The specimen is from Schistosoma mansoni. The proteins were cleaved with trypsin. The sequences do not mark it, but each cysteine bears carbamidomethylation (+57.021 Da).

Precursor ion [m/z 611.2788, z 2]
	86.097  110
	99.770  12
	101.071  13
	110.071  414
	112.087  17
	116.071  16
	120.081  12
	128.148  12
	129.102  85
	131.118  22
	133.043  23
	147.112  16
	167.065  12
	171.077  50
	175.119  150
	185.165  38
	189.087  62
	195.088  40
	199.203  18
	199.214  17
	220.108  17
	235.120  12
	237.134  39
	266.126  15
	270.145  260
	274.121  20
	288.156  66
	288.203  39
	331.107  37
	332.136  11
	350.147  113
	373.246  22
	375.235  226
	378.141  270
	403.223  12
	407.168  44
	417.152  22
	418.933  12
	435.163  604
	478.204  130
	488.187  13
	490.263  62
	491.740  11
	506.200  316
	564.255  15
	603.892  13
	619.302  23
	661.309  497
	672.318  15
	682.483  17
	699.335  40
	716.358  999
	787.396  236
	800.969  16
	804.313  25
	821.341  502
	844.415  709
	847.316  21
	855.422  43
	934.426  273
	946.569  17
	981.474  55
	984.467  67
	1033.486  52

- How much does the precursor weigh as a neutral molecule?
  Subtract 1.00728 from the m/z and multiply the result by 2: 1220.543 Da.

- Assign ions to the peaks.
  175.119,y1
288.203,y2
375.235,y3
490.263,y4
619.302,y5
716.358,y6
787.396,y7
844.415,y8
981.474,y9
378.141,b3
435.163,b4
506.200,b5
847.316,b8
699.335,y6-NH3
417.152,b4-H2O
488.187,b5-H2O
350.147,a3
407.168,a4
478.204,a5
195.088,HG internal
266.126,HGA internal
86.097,Imm-L/I
101.071,Imm-Q
110.071,Imm-H
112.087,Imm-R-NH3

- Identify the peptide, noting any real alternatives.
  [Gln->pyro-Glu]-QEHGAPEDSIR (firm)
Further peaks fit a co-eluting peptide: STVICPTCQR, 2+, precursor 611.29. Ions: b2 189.087, b3 288.156, y4 564.255, y5 661.309, y6 821.341, y7 934.426, y8 1033.486